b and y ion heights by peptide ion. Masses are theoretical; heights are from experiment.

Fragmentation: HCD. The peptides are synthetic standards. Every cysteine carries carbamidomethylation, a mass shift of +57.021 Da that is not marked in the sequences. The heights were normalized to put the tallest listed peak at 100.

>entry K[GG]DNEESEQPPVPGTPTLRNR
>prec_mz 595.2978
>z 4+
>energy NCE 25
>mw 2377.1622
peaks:
337.861 | 1.0 y9^3+
358.172 | 1.0 b2
403.235 | 1.0 y11^3+
409.170 | 1.0 b6^2+
435.586 | 60.0 y12^3+
473.691 | 5.0 b7^2+
506.288 | 22.0 y9^2+
537.720 | 6.0 b8^2+
555.823 | 2.0 y10^2+
586.247 | 2.0 b9^2+
601.258 | 3.0 b4
604.349 | 40.0 y11^2+
652.875 | 100.0 y12^2+
716.905 | 5.0 y13^2+
730.300 | 9.0 b5
817.332 | 7.0 b6
946.375 | 8.0 b7
1074.433 | 15.0 b8

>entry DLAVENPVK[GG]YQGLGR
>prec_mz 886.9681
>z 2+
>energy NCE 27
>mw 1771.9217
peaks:
175.119 | 5.0 y1
229.118 | 32.0 b2
232.140 | 8.0 y2
300.155 | 86.0 b3
399.224 | 16.0 b4
402.246 | 20.0 y4
528.266 | 14.0 b5
530.305 | 16.0 y5
566.317 | 30.0 y9^2+
623.339 | 23.0 y10^2+
642.309 | 14.0 b6
687.860 | 18.0 y11^2+
693.368 | 39.0 y6
737.394 | 14.0 y12^2+
772.913 | 17.0 y13^2+
935.506 | 36.0 y7
1034.574 | 11.0 y8
1131.627 | 100.0 y9
1245.670 | 56.0 y10
1374.712 | 55.0 y11
1473.781 | 16.0 y12

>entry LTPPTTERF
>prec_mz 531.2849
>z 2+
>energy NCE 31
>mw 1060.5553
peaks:
215.139 | 5.0 b2
375.693 | 22.0 y6^2+
424.219 | 100.0 y7^2+
552.278 | 3.0 y4
653.325 | 7.0 y5
750.378 | 32.0 y6
847.431 | 21.0 y7

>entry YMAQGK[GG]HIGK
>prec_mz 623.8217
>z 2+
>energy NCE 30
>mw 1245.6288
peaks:
147.113 | 6.0 y1
204.134 | 37.0 y2
295.111 | 53.0 b2
317.218 | 12.0 y3
366.148 | 14.0 b3
441.251 | 8.0 y7^2+
454.277 | 24.0 y4
476.770 | 53.0 y8^2+
494.207 | 5.0 b4
542.290 | 43.0 y9^2+
696.415 | 7.0 y5
753.437 | 55.0 y6
793.366 | 6.0 b6
881.495 | 25.0 y7
930.425 | 14.0 b7
952.532 | 100.0 y8
1043.509 | 18.0 b8
1083.573 | 9.0 y9
1100.531 | 5.0 b9

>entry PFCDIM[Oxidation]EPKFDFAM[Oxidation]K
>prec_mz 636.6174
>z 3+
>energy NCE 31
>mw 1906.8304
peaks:
147.113 | 36.5 y1
245.128 | 85.9 b2
294.148 | 35.3 y2
365.185 | 16.5 y3
405.159 | 35.3 b3
451.726 | 3.5 y7^2+
500.252 | 49.4 y8^2+
512.254 | 35.3 y4
520.186 | 47.1 b4
627.281 | 18.8 y5
633.270 | 30.6 b5
638.291 | 11.8 y10^2+
641.286 | 5.9 b10^2+
694.833 | 32.9 y11^2+
698.799 | 28.2 b11^2+
752.347 | 37.6 y12^2+
772.333 | 4.7 b12^2+
774.349 | 27.1 y6
780.305 | 14.1 b6
807.852 | 5.9 b13^2+
832.362 | 100.0 y13^2+
881.370 | 5.9 b14^2+
902.444 | 7.1 y7
905.896 | 69.4 y14^2+
909.348 | 24.7 b7
999.497 | 52.9 y8
1275.575 | 10.6 y10
1503.686 | 3.5 y12

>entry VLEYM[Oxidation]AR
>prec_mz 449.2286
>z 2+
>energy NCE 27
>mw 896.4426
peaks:
175.119 | 2.0 y1
213.160 | 28.0 b2
246.156 | 3.0 y2
342.202 | 2.0 b3
393.191 | 4.0 y3
399.694 | 7.0 y6^2+
556.255 | 29.0 y4
685.297 | 100.0 y5
798.381 | 26.0 y6

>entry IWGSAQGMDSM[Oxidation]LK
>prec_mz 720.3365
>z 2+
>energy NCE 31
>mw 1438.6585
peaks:
147.113 | 9.0 y1
260.197 | 4.0 y2
300.171 | 36.0 b2
357.192 | 7.0 b3
407.232 | 3.0 y3
444.224 | 4.0 b4
494.264 | 15.0 y4
609.291 | 14.0 y5
663.794 | 21.0 y12^2+
740.332 | 6.0 y6
797.353 | 43.0 y7
925.412 | 15.0 y8
996.449 | 22.0 y9
1083.481 | 15.0 y10
1140.502 | 100.0 y11

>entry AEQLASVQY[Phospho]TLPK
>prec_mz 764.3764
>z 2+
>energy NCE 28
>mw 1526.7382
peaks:
147.113 | 6.0 y1
201.087 | 20.0 b2
244.166 | 42.0 y2
329.146 | 66.0 b3
357.250 | 8.0 y3
442.230 | 21.0 b4
458.297 | 6.0 y4
513.267 | 16.0 b5
600.299 | 6.0 b6
664.336 | 7.0 y11^2+
701.327 | 14.0 y5
829.386 | 27.0 y6
928.454 | 24.0 y7
1015.486 | 100.0 y8
1086.523 | 91.0 y9
1171.503 | 7.0 b10
1199.607 | 38.0 y10

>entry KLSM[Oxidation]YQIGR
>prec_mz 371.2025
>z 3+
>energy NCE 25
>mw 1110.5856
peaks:
173.116 | 2.0 y3^2+
175.119 | 12.0 y1
232.140 | 49.0 y2
238.631 | 4.0 b4^2+
242.186 | 4.0 b2
320.162 | 1.0 b5^2+
329.218 | 10.0 b3
345.224 | 100.0 y3
384.191 | 2.0 b6^2+
473.283 | 26.0 y4
476.254 | 36.0 b4
636.346 | 8.0 y5
639.317 | 12.0 b5
767.376 | 6.0 b6

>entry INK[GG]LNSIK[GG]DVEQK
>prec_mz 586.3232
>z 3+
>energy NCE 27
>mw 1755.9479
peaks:
147.113 | 18.0 y1
228.134 | 25.0 b2
275.171 | 23.0 y2
392.719 | 9.0 b6^2+
404.214 | 15.0 y3
430.727 | 41.0 y6^2+
470.272 | 24.0 b3
487.269 | 21.0 y7^2+
503.282 | 20.0 y4
530.785 | 17.0 y8^2+
570.330 | 8.0 b8^2+
583.356 | 13.0 b4
587.807 | 19.0 y9^2+
618.309 | 64.0 y5
644.349 | 18.0 y10^2+
741.899 | 12.0 b11^2+
765.418 | 80.0 y11^2+
784.431 | 19.0 b6
822.439 | 91.0 y12^2+
860.447 | 100.0 y6
897.515 | 11.0 b7
1060.563 | 13.0 y8
1174.606 | 14.0 y9

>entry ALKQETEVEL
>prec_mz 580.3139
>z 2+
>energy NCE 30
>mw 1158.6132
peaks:
132.102 | 90.7 y1
185.128 | 30.2 b2
261.145 | 39.5 y2
313.223 | 4.7 b3
336.190 | 4.7 b6^2+
360.213 | 11.6 y3
400.711 | 27.9 b7^2+
441.282 | 9.3 b4
450.245 | 16.3 b8^2+
514.767 | 9.3 b9^2+
570.325 | 18.6 b5
671.372 | 23.3 b6
800.415 | 100.0 b7
899.483 | 74.4 b8
975.499 | 23.3 y8
1028.526 | 30.2 b9

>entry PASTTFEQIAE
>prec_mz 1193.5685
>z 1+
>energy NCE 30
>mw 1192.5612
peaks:
169.097 | 41.3 b2
256.129 | 63.0 b3
357.177 | 55.4 b4
458.225 | 81.5 b5
605.293 | 53.3 b6
734.336 | 100.0 b7
862.394 | 100.0 b8